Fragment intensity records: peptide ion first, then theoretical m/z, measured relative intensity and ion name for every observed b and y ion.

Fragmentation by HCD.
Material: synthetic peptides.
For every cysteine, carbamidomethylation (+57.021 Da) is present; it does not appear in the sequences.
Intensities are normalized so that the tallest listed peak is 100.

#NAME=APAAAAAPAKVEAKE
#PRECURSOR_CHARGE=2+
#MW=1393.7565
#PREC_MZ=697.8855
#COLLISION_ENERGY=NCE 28
mass	Relative intensity	label
871.488	100	y8
453.246	78	b6
311.171	70	b4
382.208	70	b5
524.283	65	b7
1013.563	59	y10
240.134	52	b3
942.525	50	y9
662.367	46	y14++
624.359	45	b14++
1084.600	40	y11
169.097	27	b2
1048.579	25	b12
347.193	23	y3
276.155	22	y2
1119.616	21	b13
1226.674	17	y13
578.322	17	y12++
1155.637	15	y12
476.235	12	y4
613.841	11	y13++
919.536	8	b11
575.304	7	y5
542.803	6	y11++
703.398	5	y6
560.311	4	b13++
774.436	3	y7
692.373	3	b9
507.285	2	y10++
820.468	2	b10
524.793	2	b12++
436.248	2	y8++
471.766	2	y9++
148.060	1	y1
621.336	1	b8

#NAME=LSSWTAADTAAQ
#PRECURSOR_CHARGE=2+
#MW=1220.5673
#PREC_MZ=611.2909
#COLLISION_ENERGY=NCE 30
mass	Relative intensity	label
147.076	100	y1
218.114	45	y2
289.151	6	y3
201.123	6	b2
646.320	5	b6
390.198	5	y4
933.431	4	b9
576.262	4	y6
832.384	3	b8
505.225	3	y5
748.347	3	y8
1004.468	2	b10
717.357	2	b7
575.282	2	b5
647.299	2	y7
474.235	1	b4

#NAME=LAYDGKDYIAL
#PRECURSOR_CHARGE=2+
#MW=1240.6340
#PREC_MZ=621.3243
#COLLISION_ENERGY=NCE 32
mass	Relative intensity	label
926.425	100	b8
203.139	84	y2
132.102	73	y1
185.128	71	b2
1057.520	40	y9
1039.510	33	b9
894.457	30	y8
763.362	30	b7
779.430	21	y7
648.335	17	b6
1128.557	17	y10
1110.547	13	b10
463.219	12	b4
348.192	6	b3

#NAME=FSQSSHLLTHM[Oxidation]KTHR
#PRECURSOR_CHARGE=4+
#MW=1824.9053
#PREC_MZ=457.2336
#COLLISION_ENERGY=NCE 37
mass	Relative intensity	label
175.119	100	y1
413.226	95	y3
541.320	89	y4
207.116	77	y3++
732.380	47	y12++
688.356	39	y5
312.178	35	y2
520.277	26	y8++
576.819	20	y9++
645.348	20	y10++
235.108	19	b2
344.682	19	y5++
463.735	17	y7++
926.463	16	y7
1039.547	16	y8
825.415	13	y6
688.864	11	y11++
826.404	4	b14++
1152.631	3	y9
380.193	3	b10+++

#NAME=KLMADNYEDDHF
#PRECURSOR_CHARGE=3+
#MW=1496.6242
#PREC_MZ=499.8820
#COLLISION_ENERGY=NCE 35
mass	Relative intensity	label
533.199	100	y4
303.145	73	y2
662.242	66	y5
673.334	53	b6
559.291	46	b5
373.227	42	b3
418.172	38	y3
444.264	38	b4
825.305	15	y6
242.186	13	b2
166.086	13	y1
836.397	10	b7
413.156	3	y6++
470.178	3	y7++

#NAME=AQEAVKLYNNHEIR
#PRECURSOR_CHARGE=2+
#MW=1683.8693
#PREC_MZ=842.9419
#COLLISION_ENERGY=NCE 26
mass	Relative intensity	label
1058.538	100	y8
1186.633	91	y9
945.454	74	y7
400.183	66	b4
643.354	55	y10++
593.820	51	y9++
175.119	50	y1
200.103	46	b2
329.146	43	b3
743.394	42	y12++
678.873	41	y11++
499.251	40	b5
740.430	40	b7
288.203	29	y2

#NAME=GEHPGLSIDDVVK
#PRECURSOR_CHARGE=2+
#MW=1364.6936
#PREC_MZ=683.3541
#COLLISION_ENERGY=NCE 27
mass	Relative intensity	label
1042.578	100	y10
324.130	74	b3
590.322	44	y11++
1120.527	15	b11
521.793	14	y10++
147.113	12	y1
1219.595	11	b12
1021.458	11	b10
945.525	11	y9
246.181	9	y2
775.420	8	y7
460.277	8	y4
906.432	6	b9
345.250	6	y3
591.289	5	b6
560.767	3	b11++
511.233	3	b10++
888.504	3	y8
575.304	3	y5
688.388	3	y6
421.183	2	b4
478.204	2	b5
678.321	1	b7
654.843	1	y12++
610.301	1	b12++
791.405	1	b8
1179.637	1	y11
187.071	1	b2

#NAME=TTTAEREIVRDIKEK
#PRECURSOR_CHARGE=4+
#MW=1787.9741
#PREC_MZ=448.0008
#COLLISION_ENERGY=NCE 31
mass	Relative intensity	label
529.634	100	y13+++
563.316	54	y14+++
203.103	22	b2
147.113	19	y1
495.951	16	y12+++
276.155	3	y2
707.904	3	y11++
517.334	3	y4
500.811	3	y8++
565.332	2	y9++
259.171	2	y4++
472.272	2	y11+++
548.297	2	b14+++
579.317	1	b10++
404.250	1	y3
501.267	1	b9++
743.423	1	y12++
505.283	1	b13+++
757.420	1	b13++

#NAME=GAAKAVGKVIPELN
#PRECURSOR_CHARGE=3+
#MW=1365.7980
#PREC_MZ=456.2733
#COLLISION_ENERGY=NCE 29
mass	Relative intensity	label
133.061	100	y1
561.338	29	b12++
448.290	29	b10++
498.303	17	b6
895.572	14	b10
472.240	14	y4
246.145	12	y2
399.235	11	b5
391.748	9	b9++
683.420	8	b8
555.325	8	b7
129.066	7	b2
617.880	7	b13++
782.488	6	b9
200.103	6	b3

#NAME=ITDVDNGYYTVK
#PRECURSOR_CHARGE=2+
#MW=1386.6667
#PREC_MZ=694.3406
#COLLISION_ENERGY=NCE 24
mass	Relative intensity	label
959.447	100	y8
1173.542	68	y10
330.166	42	b3
215.139	39	b2
1058.515	28	y9
1274.590	24	y11
730.377	16	y6
429.234	14	b4
844.420	14	y7
637.799	13	y11++
529.761	9	y9++
510.292	7	y4
347.229	7	y3
147.113	6	y1
246.181	4	y2
587.275	3	y10++
673.356	2	y5
658.304	2	b6
544.261	2	b5
1041.452	1	b9
480.227	1	y8++
878.389	1	b8
1241.568	1	b11
1142.500	1	b10
715.326	1	b7

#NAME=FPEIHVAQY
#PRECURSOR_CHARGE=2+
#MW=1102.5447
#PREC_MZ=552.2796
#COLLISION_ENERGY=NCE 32
mass	Relative intensity	label
182.081	100	y1
794.420	92	b7
624.314	82	b5
478.745	77	y8++
956.484	65	y8
723.382	58	b6
859.431	45	y7
310.140	38	y2
362.195	36	b6++
245.128	34	b2
617.304	30	y5
397.713	30	b7++
922.478	28	b8
461.743	23	b8++
730.388	22	y6
312.661	20	b5++
487.255	14	b4
381.177	12	y3
480.245	10	y4

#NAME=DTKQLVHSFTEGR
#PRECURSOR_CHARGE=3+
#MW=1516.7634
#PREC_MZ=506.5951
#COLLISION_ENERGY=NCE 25
mass	Relative intensity	label
696.331	100	y6
587.304	93	y10++
417.199	81	y7++
411.727	69	b7++
651.352	63	y11++
609.299	48	y5
232.140	42	y2
455.243	37	b8++
685.388	29	b6
579.301	25	b10++
523.275	24	y9++
466.733	24	y8++
586.320	19	b5
643.822	16	b11++
217.082	15	b2
833.390	13	y7
473.235	7	b4
701.875	7	y12++
175.119	7	y1
345.177	6	b3
361.183	6	y3